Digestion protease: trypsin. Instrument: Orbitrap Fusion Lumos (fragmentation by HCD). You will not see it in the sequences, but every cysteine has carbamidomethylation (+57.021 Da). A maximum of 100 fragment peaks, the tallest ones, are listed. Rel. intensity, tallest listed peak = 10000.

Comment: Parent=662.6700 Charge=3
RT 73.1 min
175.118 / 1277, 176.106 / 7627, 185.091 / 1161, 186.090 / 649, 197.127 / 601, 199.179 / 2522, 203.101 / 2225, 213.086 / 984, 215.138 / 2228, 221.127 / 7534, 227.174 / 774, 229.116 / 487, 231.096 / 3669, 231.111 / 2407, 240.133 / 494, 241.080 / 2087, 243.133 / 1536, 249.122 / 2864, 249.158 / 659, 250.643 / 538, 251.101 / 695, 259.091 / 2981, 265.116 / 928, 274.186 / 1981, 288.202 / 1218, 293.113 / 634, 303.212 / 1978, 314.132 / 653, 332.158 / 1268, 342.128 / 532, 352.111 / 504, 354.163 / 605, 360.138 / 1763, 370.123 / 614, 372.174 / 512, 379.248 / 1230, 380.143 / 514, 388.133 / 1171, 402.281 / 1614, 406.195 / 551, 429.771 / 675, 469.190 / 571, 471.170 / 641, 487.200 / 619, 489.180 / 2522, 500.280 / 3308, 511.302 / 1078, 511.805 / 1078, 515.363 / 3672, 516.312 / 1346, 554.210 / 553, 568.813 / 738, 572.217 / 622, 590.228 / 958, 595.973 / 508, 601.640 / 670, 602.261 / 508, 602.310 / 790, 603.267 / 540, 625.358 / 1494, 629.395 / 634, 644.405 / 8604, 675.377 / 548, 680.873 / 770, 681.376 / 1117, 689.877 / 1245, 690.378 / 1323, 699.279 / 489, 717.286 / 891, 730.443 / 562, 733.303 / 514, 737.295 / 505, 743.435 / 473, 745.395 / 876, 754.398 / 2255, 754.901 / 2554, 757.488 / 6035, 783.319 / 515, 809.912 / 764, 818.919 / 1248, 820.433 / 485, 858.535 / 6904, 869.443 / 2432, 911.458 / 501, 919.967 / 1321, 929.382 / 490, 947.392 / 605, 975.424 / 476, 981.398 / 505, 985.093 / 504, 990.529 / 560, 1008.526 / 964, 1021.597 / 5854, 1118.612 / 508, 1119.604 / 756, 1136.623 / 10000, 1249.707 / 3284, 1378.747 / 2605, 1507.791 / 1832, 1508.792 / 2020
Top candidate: FTTEEEIDYTIELVRK (confidence 99%)
Chemical formula: C89H140N20O31
Calculated monoisotopic mass: 1984.9993 Da
Share of listed intensity explained: 75%
Bonds covered: 14 of 15
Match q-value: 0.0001
Neutral mass: 1984.988 Da
Residues the ladder does not order: R15-K16
Explained peaks: y2 (303.212), y3 (402.281), y4 (515.363), y5 (644.405), y6 (757.488), y6 2+ (379.248), y7 (858.535), y7 2+ (429.771), y8 (1021.597), y8 2+ (511.302), y9 (1136.623), y9 2+ (568.813), y10 (1249.707), y10 2+ (625.358), y11 (1378.747), y11 2+ (689.877), y12 (1507.791), y12 2+ (754.398), y13 2+ (818.919), y14 2+ (869.443), y15 2+ (919.967), b2 (249.122), b6 (737.295), y9-H2O (1118.612), y9-NH3 (1119.604), y11-H2O 2+ (680.873), y12-H2O 2+ (745.395), y13-H2O 2+ (809.912), b2-H2O (231.111), b3-H2O (332.158), b8-H2O (947.392), a2 (221.127), internal TT-H2O (185.091), internal TI-H2O (197.127), internal TT (203.101), internal TE-H2O (213.086), internal TI (215.138), internal ID (229.116), internal TE (231.096), internal EE-H2O (241.080), internal EI (243.133), internal EE (259.091), internal YT (265.116), internal TEE-H2O (342.128), internal EEI-H2O (354.163), internal TEE (360.138), internal EEE-H2O (370.123), internal EEI (372.174), internal DYT (380.143), internal EEE (388.133), internal EEID (487.200), internal TEEE (489.180), y8 2+ isotope (511.805), y11-H2O 2+ isotope (681.376), y11 2+ isotope (690.378), y12 2+ isotope (754.901), y12 isotope (1508.792)